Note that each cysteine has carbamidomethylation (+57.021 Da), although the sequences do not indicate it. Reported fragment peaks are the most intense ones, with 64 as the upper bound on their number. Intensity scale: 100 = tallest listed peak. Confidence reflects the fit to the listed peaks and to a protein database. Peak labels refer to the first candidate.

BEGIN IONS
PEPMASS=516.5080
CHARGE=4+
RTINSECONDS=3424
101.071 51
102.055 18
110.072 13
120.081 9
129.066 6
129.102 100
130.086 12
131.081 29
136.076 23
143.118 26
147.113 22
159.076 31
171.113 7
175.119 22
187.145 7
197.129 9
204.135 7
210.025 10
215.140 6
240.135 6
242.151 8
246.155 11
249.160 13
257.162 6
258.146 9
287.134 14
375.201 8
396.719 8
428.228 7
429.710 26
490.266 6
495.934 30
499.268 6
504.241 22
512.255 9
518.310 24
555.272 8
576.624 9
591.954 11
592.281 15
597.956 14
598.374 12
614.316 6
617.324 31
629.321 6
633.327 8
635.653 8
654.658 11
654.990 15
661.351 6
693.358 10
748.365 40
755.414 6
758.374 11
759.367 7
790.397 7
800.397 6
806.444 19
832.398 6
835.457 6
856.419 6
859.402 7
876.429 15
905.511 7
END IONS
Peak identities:
y_1 +K: 147.113
y_5: 661.351
y_6 +E: 790.397
y_12 3+: 512.255
y_13 3+ +E: 555.272
y_14 3+ +Q: 597.956
y_15 3+ +I: 635.653
y_16 3+ +G: 654.658
b_2 +TG: 159.076
b_7: 832.398
y_1-H2O: 129.102
y_1-NH3: 130.086
y_2-H2O: 257.162
y_2-NH3: 258.146
y_12-NH3 2+: 759.367
a_2: 131.081
imm. Q: 101.071
imm. E: 102.055
y_16 3+ M+1: 654.990
Candidate: TGIQEM[Oxidation]REALQEKEEQK (0.99)
Modifications: oxidation on M6
Molecular formula: C84H143N25O33S
Monoisotopic mass: 2062.0001 Da
Explained intensity: 40%
Bond coverage: 9 of 16
Measured neutral mass: 2062.003 Da
Stretches of unproven order: M6-R7, E8-Q11, K13-Q16

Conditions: The sample was taken from Homo sapiens. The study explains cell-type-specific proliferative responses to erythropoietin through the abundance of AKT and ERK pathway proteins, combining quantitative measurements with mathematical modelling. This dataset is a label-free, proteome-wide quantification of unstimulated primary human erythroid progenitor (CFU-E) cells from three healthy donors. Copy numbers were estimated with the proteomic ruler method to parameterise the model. Recorded for this sample: strain: primary erythroid progenitor (CFU-E) cells; material: whole cell lysate; clinical group: healthy donor; treatment: unstimulated, growth factor deprived; method: label-free LC-MS/MS, Q Exactive. The proteins underwent trypsin digestion. Fragmentation: HCD.